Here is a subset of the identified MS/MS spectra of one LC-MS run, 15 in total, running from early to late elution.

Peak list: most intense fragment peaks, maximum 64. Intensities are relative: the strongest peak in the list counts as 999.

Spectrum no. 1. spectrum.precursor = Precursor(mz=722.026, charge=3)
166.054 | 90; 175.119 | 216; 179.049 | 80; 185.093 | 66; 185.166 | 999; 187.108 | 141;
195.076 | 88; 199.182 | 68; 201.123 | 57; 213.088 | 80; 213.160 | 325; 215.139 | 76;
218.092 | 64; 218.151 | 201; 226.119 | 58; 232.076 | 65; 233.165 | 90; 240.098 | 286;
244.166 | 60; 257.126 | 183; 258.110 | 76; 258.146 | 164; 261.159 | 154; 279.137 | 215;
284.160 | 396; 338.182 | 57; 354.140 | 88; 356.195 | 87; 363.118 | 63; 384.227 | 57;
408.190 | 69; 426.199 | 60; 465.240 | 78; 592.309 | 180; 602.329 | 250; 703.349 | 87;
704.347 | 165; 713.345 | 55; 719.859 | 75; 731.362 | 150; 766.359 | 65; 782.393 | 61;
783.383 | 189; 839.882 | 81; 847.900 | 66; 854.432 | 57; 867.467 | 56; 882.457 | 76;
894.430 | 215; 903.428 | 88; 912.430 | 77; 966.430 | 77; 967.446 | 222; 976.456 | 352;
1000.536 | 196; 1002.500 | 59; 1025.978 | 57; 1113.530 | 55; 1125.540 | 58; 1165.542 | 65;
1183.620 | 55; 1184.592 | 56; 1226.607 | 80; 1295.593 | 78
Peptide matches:
1. LVEQQEQETGKYEGIQER (90%)
Matched peaks: 185.166 (a2), 976.456 (y16²⁺), 213.160 (b2), 602.329 (y5), 967.446 (b8-NH3), 175.119 (y1), 894.430 (y7), 731.362 (y6), 903.428 (y15-NH3²⁺), 847.900 (y14²⁺), 1025.978 (y17²⁺), 713.345 (y6-H2O)

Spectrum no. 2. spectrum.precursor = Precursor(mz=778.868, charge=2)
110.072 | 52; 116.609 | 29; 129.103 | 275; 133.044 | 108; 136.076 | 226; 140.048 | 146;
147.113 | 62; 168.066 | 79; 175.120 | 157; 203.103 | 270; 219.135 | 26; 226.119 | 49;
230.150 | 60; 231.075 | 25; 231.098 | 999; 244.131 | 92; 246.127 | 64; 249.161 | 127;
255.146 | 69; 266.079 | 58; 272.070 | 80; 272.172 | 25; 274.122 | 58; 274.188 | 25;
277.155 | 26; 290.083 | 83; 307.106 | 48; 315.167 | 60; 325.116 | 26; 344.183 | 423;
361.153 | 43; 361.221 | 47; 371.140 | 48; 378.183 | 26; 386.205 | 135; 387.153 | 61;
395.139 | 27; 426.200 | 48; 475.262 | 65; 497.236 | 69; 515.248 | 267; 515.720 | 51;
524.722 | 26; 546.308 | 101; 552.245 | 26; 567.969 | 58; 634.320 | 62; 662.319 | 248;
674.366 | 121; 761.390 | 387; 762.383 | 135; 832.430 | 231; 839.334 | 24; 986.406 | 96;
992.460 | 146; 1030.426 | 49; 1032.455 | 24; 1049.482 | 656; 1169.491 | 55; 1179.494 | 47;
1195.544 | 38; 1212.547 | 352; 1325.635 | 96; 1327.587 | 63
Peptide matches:
1. TELYGC[Carbamidomethyl]ASQANSVR via the M+1 peak (90%)
Matched peaks: 231.098 (b2), 1049.482 (y10), 344.183 (b3), 761.390 (y7), 1212.547 (y11), 203.103 (a2), 832.430 (y8), 136.076 (immonium Y), 175.120 (y1), 992.460 (y9), 249.161 (int LY-CO), 674.366 (y6), 133.044 (immonium C(cam)), 1325.635 (y12), 475.262 (y4), 361.221 (y3), 277.155 (int LY), 274.188 (y2), 1032.455 (y10-NH3)

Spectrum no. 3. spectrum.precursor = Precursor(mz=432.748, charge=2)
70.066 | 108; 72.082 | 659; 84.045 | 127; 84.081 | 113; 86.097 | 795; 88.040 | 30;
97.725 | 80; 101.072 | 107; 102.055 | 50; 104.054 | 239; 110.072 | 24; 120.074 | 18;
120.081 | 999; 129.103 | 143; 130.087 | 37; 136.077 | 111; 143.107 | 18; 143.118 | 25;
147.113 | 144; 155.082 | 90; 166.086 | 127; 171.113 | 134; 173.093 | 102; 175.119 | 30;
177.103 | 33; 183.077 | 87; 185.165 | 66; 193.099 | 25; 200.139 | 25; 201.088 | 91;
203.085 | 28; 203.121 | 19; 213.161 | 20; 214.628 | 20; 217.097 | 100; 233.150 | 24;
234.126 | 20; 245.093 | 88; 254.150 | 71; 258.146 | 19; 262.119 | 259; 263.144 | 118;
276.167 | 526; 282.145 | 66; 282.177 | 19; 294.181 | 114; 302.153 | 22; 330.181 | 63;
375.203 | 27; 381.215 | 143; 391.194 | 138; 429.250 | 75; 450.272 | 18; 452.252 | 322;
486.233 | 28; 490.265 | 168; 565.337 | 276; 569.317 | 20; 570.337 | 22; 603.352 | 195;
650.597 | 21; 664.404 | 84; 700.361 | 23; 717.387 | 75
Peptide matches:
1. EAVLASFK (99%)
Matched peaks: 120.081 (immonium F), 86.097 (immonium L/I), 72.082 (immonium V), 452.252 (y4), 565.337 (y5), 147.113 (y1), 381.215 (y3), 129.103 (y1-H2O), 171.113 (int AV), 84.045 (immonium E-H2O), 294.181 (y2), 84.081 (immonium K-NH3), 173.093 (a2), 201.088 (b2), 183.077 (b2-H2O), 664.404 (y6), 282.145 (b3-H2O), 185.165 (int VL-CO), 102.055 (a1), 130.087 (y1-NH3), 143.118 (int AV-CO), 700.361 (b7-H2O), 213.161 (int VL)
Probably co-isolated: FNLVDTR/2 at m/z 432.74, with 175.119 (y1), 262.119 (b2), 276.167 (y2), 375.203 (b3), 391.194 (y3), 490.265 (y4), 603.352 (y5), 717.387 (y6)

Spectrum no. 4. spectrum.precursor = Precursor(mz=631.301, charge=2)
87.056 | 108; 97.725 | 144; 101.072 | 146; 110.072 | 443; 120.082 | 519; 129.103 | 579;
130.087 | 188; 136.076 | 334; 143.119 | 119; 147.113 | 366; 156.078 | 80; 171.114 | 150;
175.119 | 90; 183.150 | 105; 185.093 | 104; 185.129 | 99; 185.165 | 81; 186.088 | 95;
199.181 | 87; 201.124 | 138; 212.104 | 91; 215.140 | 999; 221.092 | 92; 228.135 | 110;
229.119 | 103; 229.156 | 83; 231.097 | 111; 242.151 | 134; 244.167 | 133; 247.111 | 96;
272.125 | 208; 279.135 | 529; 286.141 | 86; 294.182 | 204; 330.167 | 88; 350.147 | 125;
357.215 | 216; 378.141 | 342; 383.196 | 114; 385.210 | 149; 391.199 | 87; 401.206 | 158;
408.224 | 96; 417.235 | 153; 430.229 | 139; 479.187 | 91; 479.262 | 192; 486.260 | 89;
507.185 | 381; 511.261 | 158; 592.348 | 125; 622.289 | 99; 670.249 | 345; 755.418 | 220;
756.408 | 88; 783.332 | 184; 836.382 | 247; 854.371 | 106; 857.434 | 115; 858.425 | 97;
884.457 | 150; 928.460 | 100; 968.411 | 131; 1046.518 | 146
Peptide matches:
1. [Gln->pyro-Glu]-QEHEYIANFK (99%)
Matched peaks: 129.103 (y1-H2O), 120.082 (immonium F), 110.072 (immonium H), 507.185 (b4), 147.113 (y1), 670.249 (b5), 378.141 (b3), 136.076 (immonium Y), 755.418 (y6), 294.182 (y2), 479.262 (y4), 130.087 (y1-NH3), 783.332 (b6), 511.261 (y8²⁺), 884.457 (y7), 101.072 (immonium Q), 968.411 (b8), 350.147 (a3), 592.348 (y5), 87.056 (immonium N), 854.371 (b7), 185.129 (int IA), 622.289 (parent-H2O²⁺), 408.224 (y3), 186.088 (int AN), 479.187 (a4), 391.199 (y3-NH3)

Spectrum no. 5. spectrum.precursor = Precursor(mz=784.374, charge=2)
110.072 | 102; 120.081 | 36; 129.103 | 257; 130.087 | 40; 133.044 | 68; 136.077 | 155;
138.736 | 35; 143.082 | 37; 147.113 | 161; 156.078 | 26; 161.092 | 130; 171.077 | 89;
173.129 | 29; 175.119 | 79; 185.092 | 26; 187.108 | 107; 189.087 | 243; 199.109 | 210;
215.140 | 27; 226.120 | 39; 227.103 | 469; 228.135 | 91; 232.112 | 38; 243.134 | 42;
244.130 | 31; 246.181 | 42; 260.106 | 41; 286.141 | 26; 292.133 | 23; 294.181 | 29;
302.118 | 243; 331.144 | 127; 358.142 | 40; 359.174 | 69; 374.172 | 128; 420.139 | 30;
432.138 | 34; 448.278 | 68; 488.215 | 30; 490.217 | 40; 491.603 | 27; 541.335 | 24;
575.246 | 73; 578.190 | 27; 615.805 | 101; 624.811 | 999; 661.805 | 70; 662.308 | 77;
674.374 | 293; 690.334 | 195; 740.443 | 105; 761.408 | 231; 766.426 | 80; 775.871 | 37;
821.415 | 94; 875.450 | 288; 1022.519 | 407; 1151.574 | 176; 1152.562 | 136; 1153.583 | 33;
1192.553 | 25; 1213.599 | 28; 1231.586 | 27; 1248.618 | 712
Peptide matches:
1. TSMPEFNSPETTVK (99%)
Matched peaks: 624.811 (y11²⁺), 1248.618 (y11), 227.103 (int PE), 1022.519 (y9), 674.374 (y6), 875.450 (y8), 129.103 (y1-H2O), 189.087 (b2), 302.118 (b3-H2O), 761.408 (y7), 199.109 (int PE-CO), 690.334 (y12²⁺), 147.113 (y1), 161.092 (a2), 374.172 (int PEF), 615.805 (y11-H2O²⁺), 171.077 (b2-H2O), 575.246 (int PEFNS), 448.278 (y4), 246.181 (y2), 130.087 (y1-NH3), 358.142 (int MPE), 120.081 (immonium F), 488.215 (int PEFN), 1231.586 (y11-NH3), 185.092 (int SP), 292.133 (a3)

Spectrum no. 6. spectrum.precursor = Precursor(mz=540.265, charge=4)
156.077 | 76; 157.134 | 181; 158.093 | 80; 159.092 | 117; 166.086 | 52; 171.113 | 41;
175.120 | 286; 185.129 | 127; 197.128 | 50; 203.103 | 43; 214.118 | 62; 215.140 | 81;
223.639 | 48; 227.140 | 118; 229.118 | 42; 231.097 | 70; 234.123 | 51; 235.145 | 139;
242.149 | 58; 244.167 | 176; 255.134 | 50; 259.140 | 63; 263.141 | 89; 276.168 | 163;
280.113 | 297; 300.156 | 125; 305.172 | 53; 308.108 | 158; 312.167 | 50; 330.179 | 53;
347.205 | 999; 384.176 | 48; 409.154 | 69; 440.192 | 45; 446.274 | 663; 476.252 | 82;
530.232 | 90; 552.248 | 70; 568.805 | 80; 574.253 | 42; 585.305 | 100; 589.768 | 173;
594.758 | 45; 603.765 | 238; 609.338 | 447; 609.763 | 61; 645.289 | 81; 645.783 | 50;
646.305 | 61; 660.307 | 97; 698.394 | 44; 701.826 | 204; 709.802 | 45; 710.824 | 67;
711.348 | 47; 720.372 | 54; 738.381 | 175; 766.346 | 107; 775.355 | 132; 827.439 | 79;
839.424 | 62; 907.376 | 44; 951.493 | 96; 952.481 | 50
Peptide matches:
1. IADPDHDHTGFLTEYVATR (99%)
Matched peaks: 347.205 (y3), 446.274 (y4), 609.338 (y5), 175.120 (y1), 603.765 (b11²⁺), 701.826 (b13-H2O²⁺), 157.134 (a2), 738.381 (y6), 276.168 (y2), 235.145 (int YV-CO), 775.355 (b14²⁺), 185.129 (b2), 300.156 (b3), 766.346 (b14-H2O²⁺), 660.307 (b12²⁺), 530.232 (b10²⁺), 263.141 (int YV), 215.140 (int LT), 158.093 (y1-NH3), 231.097 (int TE), 710.824 (b13²⁺), 259.140 (y2-NH3), 839.424 (y7), 720.372 (y6-H2O), 330.179 (y3-NH3), 305.172 (y5²⁺), 197.128 (int LT-H2O), 223.639 (y4²⁺), 594.758 (b11-H2O²⁺), 203.103 (int TE-CO), 171.113 (int VA)

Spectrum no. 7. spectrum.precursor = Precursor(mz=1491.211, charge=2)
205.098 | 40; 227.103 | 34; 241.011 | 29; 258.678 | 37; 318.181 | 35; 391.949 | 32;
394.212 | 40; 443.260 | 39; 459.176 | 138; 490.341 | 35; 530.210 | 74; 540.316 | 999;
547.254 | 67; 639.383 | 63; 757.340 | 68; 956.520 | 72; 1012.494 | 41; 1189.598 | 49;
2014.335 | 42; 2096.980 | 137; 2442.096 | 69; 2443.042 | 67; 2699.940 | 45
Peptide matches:
1. [Acetyl]-SEAEANLKPLDDDEPEETPGYVPPAQK (90%)
Matched peaks: 540.316 (y5), 459.176 (b4), 2096.980 (y19), 530.210 (b5), 956.520 (y9), 2442.096 (b22), 757.340 (b7), 639.383 (y6), 394.212 (int PPAQ), 443.260 (y4), 227.103 (int EP)

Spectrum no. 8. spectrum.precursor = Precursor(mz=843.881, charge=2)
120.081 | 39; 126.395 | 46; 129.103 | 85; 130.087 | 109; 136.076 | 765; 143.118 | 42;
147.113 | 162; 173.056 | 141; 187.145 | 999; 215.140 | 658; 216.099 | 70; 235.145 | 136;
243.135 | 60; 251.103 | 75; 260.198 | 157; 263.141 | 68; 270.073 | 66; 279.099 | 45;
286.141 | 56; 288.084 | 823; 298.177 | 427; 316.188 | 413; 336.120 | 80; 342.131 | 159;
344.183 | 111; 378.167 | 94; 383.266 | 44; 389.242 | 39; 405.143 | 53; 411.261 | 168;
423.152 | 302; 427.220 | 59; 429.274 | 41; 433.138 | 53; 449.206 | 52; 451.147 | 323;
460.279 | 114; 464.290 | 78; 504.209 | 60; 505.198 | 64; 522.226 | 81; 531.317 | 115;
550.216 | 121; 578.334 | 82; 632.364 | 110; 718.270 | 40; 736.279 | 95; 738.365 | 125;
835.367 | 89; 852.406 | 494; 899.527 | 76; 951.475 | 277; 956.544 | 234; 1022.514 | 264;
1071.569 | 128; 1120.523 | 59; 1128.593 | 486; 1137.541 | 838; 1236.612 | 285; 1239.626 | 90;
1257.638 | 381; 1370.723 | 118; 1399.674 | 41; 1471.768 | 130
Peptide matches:
1. DGDYVDAVNC[Carbamidomethyl]NGFIK (99%)
Matched peaks: 1137.541 (y10), 288.084 (b3), 136.076 (immonium Y), 852.406 (y7), 451.147 (b4), 423.152 (a4), 1236.612 (y11), 951.475 (y8), 1022.514 (y9), 147.113 (y1), 260.198 (y2), 173.056 (b2), 235.145 (int YV-CO), 738.365 (y6), 550.216 (b5), 130.087 (y1-NH3), 736.279 (b7), 378.167 (int DYV), 835.367 (parent-NH3²⁺), 129.103 (y1-H2O), 578.334 (y5), 336.120 (int GDY), 464.290 (y4), 251.103 (int DY-CO), 263.141 (int YV), 270.073 (b3-H2O), 1120.523 (y10-NH3), 286.141 (int VDA), 433.138 (b4-H2O), 449.206 (int YVDA), 279.099 (int DY), 1399.674 (y12), 718.270 (b7-H2O), 120.081 (immonium F)

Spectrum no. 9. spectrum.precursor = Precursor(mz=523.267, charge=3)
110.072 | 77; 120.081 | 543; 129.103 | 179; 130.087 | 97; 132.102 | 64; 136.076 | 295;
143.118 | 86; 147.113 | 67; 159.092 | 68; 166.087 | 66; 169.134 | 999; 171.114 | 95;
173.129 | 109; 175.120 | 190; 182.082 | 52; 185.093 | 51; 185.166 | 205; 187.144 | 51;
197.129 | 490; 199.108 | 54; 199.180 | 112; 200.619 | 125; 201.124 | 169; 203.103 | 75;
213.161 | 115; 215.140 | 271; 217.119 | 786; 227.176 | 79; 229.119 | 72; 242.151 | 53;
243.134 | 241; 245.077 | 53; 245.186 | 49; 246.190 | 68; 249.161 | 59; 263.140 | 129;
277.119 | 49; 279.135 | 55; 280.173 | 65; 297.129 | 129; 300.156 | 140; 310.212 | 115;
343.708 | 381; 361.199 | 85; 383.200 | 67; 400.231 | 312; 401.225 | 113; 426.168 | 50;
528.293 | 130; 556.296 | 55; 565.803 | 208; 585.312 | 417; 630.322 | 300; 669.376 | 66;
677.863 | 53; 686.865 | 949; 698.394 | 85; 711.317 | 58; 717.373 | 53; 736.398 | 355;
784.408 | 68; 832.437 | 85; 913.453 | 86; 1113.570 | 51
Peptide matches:
1. TTYFDIEIGGAPAGR (90%)
Matched peaks: 120.081 (immonium F), 585.312 (y7), 400.231 (y4), 136.076 (immonium Y), 175.120 (y1), 300.156 (int EIG), 528.293 (y6), 200.619 (y4²⁺), 698.394 (y8), 203.103 (b2), 185.093 (b2-H2O), 426.168 (int YFD)

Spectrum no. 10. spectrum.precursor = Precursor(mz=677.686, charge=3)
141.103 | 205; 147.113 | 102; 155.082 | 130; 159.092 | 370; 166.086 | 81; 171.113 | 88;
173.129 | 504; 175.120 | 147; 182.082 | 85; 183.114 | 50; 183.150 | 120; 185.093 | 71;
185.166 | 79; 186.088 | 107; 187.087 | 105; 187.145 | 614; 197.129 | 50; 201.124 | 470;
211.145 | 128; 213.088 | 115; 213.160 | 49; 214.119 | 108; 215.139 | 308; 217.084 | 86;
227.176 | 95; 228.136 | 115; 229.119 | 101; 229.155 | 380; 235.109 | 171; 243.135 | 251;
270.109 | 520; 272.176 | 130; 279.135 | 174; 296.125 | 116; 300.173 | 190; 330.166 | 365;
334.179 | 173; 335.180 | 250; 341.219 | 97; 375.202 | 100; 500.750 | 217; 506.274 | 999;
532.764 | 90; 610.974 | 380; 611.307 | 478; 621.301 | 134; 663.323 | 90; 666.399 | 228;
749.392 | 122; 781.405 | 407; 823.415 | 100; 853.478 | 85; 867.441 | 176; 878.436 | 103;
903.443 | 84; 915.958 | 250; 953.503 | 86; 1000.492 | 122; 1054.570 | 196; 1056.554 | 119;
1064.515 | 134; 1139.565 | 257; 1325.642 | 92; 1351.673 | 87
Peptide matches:
1. VTPGDPLSSLWEKDPSFR (99%)
Matched peaks: 506.274 (y4), 270.109 (int PGD), 173.129 (a2), 611.307 (y16³⁺ iso1), 201.124 (b2), 781.405 (y13²⁺), 610.974 (y16³⁺), 159.092 (immonium W), 915.958 (y16²⁺), 175.120 (y1), 1064.515 (y8), 621.301 (y5), 749.392 (y6), 878.436 (y7), 375.202 (y6²⁺), 532.764 (y8²⁺), 1351.673 (y11), 183.114 (b2-H2O)

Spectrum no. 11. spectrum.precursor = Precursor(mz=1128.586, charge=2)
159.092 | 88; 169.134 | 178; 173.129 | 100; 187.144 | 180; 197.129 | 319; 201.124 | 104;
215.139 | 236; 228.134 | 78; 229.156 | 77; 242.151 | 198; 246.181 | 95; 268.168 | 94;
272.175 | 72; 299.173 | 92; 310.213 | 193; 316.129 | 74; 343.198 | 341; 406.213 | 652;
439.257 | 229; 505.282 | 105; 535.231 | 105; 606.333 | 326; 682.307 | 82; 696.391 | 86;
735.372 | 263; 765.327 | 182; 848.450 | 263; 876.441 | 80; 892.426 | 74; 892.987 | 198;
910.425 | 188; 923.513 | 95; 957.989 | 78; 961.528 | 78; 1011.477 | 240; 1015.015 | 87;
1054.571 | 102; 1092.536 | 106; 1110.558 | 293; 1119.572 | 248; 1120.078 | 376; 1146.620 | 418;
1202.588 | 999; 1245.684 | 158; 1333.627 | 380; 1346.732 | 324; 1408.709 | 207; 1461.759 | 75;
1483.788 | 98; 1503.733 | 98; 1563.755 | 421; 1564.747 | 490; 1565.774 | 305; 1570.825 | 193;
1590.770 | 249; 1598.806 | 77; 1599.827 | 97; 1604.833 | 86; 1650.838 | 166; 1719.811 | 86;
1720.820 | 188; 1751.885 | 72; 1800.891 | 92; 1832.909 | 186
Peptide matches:
1. TLQIDDSHTVGQILETVC[Carbamidomethyl]VK (99%)
Matched peaks: 406.213 (y3), 1146.620 (y10), 1120.078 (parent-NH3²⁺), 343.198 (b3), 606.333 (y5), 1346.732 (y12), 197.129 (b2-H2O), 1110.558 (b10), 735.372 (y6), 848.450 (y7), 1119.572 (parent-H2O²⁺), 1011.477 (b9), 215.139 (b2), 439.257 (b4-NH3), 1408.709 (b13), 242.151 (int LQ), 1570.825 (y14), 910.425 (b8), 187.144 (a2), 1650.838 (b15), 1245.684 (y11), 1092.536 (b10-H2O), 505.282 (y4), 201.124 (int TV), 173.129 (int TV-CO), 1483.788 (y13), 246.181 (y2), 299.173 (int GQI), 1800.891 (y16), 876.441 (b16²⁺), 961.528 (y8), 229.156 (y2-NH3), 892.426 (b8-H2O), 1751.885 (b16)

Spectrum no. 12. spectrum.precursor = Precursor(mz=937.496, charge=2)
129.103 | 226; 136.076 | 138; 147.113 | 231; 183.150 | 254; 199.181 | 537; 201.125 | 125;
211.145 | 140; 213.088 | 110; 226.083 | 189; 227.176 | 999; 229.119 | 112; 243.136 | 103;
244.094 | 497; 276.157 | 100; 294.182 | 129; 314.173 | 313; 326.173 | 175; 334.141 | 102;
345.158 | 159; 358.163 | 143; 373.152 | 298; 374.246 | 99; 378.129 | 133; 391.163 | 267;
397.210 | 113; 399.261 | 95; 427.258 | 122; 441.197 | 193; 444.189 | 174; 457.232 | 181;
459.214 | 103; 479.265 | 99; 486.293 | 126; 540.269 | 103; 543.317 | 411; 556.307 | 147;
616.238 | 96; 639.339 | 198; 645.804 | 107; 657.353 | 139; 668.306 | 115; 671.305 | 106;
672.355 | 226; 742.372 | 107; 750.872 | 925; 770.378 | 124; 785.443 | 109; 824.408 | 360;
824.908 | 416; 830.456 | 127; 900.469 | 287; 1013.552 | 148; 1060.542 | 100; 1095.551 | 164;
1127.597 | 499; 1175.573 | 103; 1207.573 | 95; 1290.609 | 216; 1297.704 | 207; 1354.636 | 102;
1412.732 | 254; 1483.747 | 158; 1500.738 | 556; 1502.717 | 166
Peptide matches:
1. LLFPIDDTEHTLNAFK (99%)
Matched peaks: 227.176 (b2), 750.872 (y13²⁺), 1500.738 (y13), 199.181 (a2), 824.908 (y14²⁺ iso1), 824.408 (y14²⁺), 147.113 (y1), 129.103 (y1-H2O), 1290.609 (y11), 441.197 (int PIDD), 326.173 (int PID), 294.182 (y2), 830.456 (y7), 645.804 (y11²⁺), 1175.573 (y10), 1060.542 (y9), 479.265 (y4), 374.246 (b3)

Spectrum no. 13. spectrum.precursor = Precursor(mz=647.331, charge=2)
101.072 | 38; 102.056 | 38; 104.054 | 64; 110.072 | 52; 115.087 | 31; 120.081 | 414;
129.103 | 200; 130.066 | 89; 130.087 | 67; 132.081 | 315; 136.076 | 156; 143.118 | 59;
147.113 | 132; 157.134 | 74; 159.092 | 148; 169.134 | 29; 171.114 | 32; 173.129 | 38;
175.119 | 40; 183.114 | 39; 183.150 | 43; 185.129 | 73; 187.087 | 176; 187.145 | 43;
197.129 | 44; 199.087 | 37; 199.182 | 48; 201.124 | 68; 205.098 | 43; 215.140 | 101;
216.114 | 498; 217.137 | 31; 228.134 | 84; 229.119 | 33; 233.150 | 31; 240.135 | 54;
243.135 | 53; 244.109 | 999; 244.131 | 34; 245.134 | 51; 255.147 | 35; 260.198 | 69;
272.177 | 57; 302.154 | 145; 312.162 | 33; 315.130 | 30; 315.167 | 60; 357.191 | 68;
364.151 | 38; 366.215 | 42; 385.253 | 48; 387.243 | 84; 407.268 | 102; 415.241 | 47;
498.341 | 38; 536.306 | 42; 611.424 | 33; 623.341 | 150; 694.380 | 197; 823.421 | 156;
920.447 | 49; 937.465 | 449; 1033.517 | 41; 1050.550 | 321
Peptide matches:
1. GWLNEASEFLK (99%)
Matched peaks: 244.109 (b2), 216.114 (a2), 937.465 (y8), 120.081 (immonium F), 1050.550 (y9), 129.103 (y1-H2O), 694.380 (y6), 823.421 (y7), 623.341 (y5), 159.092 (immonium W), 147.113 (y1), 407.268 (y3), 228.134 (int LN), 260.198 (y2), 357.191 (b3), 130.087 (y1-NH3), 920.447 (y8-NH3), 536.306 (y4), 1033.517 (y9-NH3), 102.056 (immonium E), 364.151 (int SEF), 315.130 (int NEA)

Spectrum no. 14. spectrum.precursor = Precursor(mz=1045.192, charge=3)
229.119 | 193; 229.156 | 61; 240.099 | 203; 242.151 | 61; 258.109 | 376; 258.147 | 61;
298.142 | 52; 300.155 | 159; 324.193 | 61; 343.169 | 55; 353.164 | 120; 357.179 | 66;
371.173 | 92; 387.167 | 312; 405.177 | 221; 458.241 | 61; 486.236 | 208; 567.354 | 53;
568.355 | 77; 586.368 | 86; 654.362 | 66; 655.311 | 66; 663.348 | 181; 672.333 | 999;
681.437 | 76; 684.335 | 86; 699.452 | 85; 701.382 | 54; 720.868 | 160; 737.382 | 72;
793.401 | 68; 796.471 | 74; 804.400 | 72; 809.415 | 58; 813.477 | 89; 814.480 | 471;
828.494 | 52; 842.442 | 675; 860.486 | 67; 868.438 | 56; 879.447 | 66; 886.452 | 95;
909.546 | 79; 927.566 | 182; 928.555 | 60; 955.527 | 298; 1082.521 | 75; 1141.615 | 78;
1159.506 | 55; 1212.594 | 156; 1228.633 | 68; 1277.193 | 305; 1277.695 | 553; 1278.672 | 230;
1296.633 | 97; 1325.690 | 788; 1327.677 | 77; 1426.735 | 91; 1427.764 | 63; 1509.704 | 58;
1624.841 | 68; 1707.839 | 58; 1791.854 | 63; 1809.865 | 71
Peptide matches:
1. EQFVQWVEHLPDAQTPSWLGLPNNAEK (90%)
Matched peaks: 672.333 (y6), 1325.690 (y12), 842.442 (y8), 258.109 (b2), 387.167 (b3-H2O), 955.527 (y9), 405.177 (b3), 486.236 (b4-H2O), 240.099 (b2-H2O), 229.119 (int VE), 663.348 (y12²⁺), 353.164 (int PSW-H2O), 1296.633 (b10), 371.173 (int PSW), 1426.735 (y13), 1141.615 (y10), 1228.633 (y11), 654.362 (int PSWLGL), 655.311 (y6-NH3), 1791.854 (b15-NH3), 258.147 (y2-H2O), 1707.839 (b14)

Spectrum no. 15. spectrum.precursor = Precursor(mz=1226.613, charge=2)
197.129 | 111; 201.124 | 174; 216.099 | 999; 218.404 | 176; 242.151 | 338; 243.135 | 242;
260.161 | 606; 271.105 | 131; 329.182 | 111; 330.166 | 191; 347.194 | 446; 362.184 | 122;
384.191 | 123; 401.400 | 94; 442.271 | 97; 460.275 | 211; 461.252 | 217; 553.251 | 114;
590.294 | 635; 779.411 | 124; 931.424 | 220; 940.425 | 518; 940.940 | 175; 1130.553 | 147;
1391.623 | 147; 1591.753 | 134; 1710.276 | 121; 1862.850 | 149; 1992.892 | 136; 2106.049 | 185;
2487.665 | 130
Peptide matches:
1. [Gln->pyro-Glu]-QLHVEPDGTGLTC[Carbamidomethyl]SLSNSILSQL (90%)
Matched peaks: 216.099 (int SQ), 590.294 (b5), 260.161 (y2), 940.425 (b18²⁺), 347.194 (y3), 242.151 (y2-H2O), 243.135 (y2-NH3), 931.424 (b18-H2O²⁺), 461.252 (b4), 460.275 (y4), 330.166 (y3-NH3), 201.124 (int SL), 1130.553 (b11), 1391.623 (b13), 1591.753 (b15), 362.184 (b3), 329.182 (y3-H2O), 197.129 (a2), 442.271 (y4-H2O)

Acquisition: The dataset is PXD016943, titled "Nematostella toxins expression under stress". Source organism: Nematostella vectensis. The study asks how abiotic stress affects venom (toxin) production in the sea anemone Nematostella vectensis from populations along a latitudinal cline. For proteomics, female polyps from a Massachusetts and a North Carolina population were exposed to a combined stress (heat, salinity, UV) or kept at control conditions, and their proteomes were compared by label-free quantification, with control and stress samples run in pairs and technical triplicates. The sample: material: whole polyps (3 females pooled); strain: North Carolina population; treatment: control (20 °C, normal conditions). Proteolysis was carried out with trypsin. Measured on Q Exactive (HCD).